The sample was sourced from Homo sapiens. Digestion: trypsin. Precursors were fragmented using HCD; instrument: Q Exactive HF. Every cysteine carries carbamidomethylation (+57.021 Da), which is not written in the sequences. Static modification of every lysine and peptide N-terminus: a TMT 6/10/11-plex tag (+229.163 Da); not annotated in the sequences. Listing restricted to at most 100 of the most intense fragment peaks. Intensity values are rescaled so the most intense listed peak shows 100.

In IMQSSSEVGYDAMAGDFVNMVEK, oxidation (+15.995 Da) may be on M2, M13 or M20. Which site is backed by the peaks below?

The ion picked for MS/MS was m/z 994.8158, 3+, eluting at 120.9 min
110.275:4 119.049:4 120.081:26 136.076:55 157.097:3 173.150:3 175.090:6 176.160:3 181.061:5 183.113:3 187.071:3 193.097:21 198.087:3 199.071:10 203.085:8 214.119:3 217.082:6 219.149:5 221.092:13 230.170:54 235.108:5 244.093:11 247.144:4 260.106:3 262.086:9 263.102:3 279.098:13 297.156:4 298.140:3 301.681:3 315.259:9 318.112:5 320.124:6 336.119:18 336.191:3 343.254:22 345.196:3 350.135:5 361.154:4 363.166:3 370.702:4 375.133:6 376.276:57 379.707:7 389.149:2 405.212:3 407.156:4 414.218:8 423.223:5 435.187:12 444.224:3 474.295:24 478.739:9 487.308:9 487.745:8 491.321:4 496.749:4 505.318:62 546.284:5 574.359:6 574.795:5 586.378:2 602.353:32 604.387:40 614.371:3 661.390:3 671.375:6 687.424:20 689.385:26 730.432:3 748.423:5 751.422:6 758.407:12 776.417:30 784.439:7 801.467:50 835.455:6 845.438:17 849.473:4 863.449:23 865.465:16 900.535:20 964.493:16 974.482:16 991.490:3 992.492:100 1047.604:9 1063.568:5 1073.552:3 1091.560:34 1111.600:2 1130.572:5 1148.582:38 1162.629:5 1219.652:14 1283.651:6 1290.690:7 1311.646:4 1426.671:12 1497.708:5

Answer: M20 (IMQSSSEVGYDAMAGDFVNM(+15.99)VEK). Modification at M20 explains y4 at 751.422, y5 at 865.465 and y9 at 1283.651; modification at M13 does not. The signal assigned to b7 at 992.492, b8 at 1091.560 and b9 at 1148.582 is compatible with M20 and not with M2.

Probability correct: 99%
Ions assigned: 120.08 is imm(F), 136.08 is imm(Y), 157.10 is int VG, 175.09 is int AM-CO, 187.07 is int DA, 193.10 is int GY-CO, 199.07 is int SE-H2O, 203.09 is int AM, 214.12 is int VN, 217.08 is int SE, 219.15 is int FV-CO, 221.09 is int GY, 230.17 is intact tag, 235.11 is int DF-CO, 244.09 is int AGD, 247.14 is int FV, 260.11 is int MQ, 262.09 is int NM(+15.99), 263.10 is int DF, 279.10 is int YD, 315.26 is a1, 318.11 is int DAM, 320.12 is int GDF, 336.12 is int GYD, 343.25 is b1, 350.14 is int YDA, 361.15 is int VNM(+15.99), 375.13 is int MAGD, 376.28 is y1, 389.15 is int DAMA, 407.16 is int GYDA, 435.19 is int VGYD, 474.30 is b2, 487.31 is y2-H2O, 505.32 is y2, 574.36 is a3, 586.38 is y3-H2O, 602.35 is b3, 604.39 is y3, 661.39 is a4, 671.38 is b4-H2O, 687.42 is y4-CH4SO, 689.39 is b4, 748.42 is a5, 751.42 is y4, 758.41 is b5-H2O, 776.42 is b5, 801.47 is y5-CH4SO, 835.46 is a6, 845.44 is b6-H2O, 863.45 is b6, 865.47 is y5, 900.54 is y6-CH4SO, 964.49 is a7, 974.48 is b7-H2O, 992.49 is b7, 1047.60 is y7-CH4SO, 1063.57 is a8, 1073.55 is b8-H2O, 1091.56 is b8, 1111.60 is y7, 1130.57 is b9-H2O, 1148.58 is b9, 1162.63 is y8-CH4SO, 1219.65 is y9-CH4SO, 1283.65 is y9, 1290.69 is y10-CH4SO, 1311.65 is b10, 1426.67 is b11, 1497.71 is b12